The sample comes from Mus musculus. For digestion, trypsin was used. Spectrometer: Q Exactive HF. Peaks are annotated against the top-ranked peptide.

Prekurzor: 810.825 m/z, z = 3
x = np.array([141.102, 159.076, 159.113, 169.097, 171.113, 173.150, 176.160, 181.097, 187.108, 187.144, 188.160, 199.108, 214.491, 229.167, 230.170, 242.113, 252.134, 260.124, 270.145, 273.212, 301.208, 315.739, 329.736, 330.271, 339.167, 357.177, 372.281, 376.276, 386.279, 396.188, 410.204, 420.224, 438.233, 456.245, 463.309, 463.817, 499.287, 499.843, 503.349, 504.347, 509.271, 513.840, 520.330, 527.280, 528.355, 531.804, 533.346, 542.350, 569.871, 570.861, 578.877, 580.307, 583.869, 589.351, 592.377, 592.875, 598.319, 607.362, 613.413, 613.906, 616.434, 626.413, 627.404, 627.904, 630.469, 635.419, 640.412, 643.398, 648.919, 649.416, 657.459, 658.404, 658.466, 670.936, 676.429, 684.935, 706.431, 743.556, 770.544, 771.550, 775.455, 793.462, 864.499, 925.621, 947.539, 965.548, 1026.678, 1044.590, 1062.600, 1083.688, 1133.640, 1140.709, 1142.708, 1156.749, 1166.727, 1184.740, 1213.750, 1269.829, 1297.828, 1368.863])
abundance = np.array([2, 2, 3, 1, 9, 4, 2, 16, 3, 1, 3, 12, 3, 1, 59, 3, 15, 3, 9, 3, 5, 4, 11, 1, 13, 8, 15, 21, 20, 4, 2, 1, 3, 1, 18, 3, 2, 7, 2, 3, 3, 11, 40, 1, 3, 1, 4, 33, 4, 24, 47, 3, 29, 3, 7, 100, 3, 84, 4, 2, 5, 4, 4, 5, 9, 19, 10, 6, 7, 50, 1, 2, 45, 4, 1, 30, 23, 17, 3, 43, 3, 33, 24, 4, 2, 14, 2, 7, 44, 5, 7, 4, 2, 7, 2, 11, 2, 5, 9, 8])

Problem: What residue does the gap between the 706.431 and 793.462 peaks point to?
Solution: The separation is 87.031, consistent with serine (S) at residue mass 87.032.

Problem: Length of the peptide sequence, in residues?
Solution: The peptide has 19 residues.

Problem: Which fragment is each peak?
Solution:
141.102 → internal-AP-CO
159.076 → internal-GT
159.113 → internal-SV-CO
169.097 → internal-AP
171.113 → internal-PT-CO
181.097 → internal-PT-H2O
187.108 → internal-SV
199.108 → internal-PT
230.170 → intact tag
242.113 → internal-TGT-H2O
252.134 → internal-APT-H2O
260.124 → internal-TGT
270.145 → internal-APT
273.212 → a1
301.208 → b1
329.736 → b2++
357.177 → internal-PTAS
376.276 → y1
386.279 → b3++
456.245 → internal-PTASV
463.309 → y2
513.840 → b6++
520.330 → y3
527.280 → internal-PGTGTL
531.804 → y9++
533.346 → b7-H2O++
542.350 → b7++
583.869 → b8-H2O++
589.351 → y4-H2O
592.875 → b8++
607.362 → y4
630.469 → a2
640.412 → b9-H2O++
649.416 → b9++
658.466 → b2
684.935 → b10++
706.431 → y5
743.556 → a3
771.550 → b3
775.455 → y6-H2O
793.462 → y6
864.499 → y7
925.621 → b5
947.539 → y8-H2O
965.548 → y8
1026.678 → b6
1044.590 → y9-H2O
1062.600 → y9
1083.688 → b7
1133.640 → y10
1156.749 → a8
1166.727 → b8-H2O
1184.740 → b8
1269.829 → a9
1297.828 → b9
1368.863 → b10

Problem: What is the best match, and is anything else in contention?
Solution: (+229.16)-AK(+229.16)IPGTGTLAPTASVSGSK(+229.16) [very strong, 99%]

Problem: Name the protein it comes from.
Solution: Reticulon-2 (Rtn2, O70622), residues 449 to 467.

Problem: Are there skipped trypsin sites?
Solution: 1, on the C-terminal side of K2.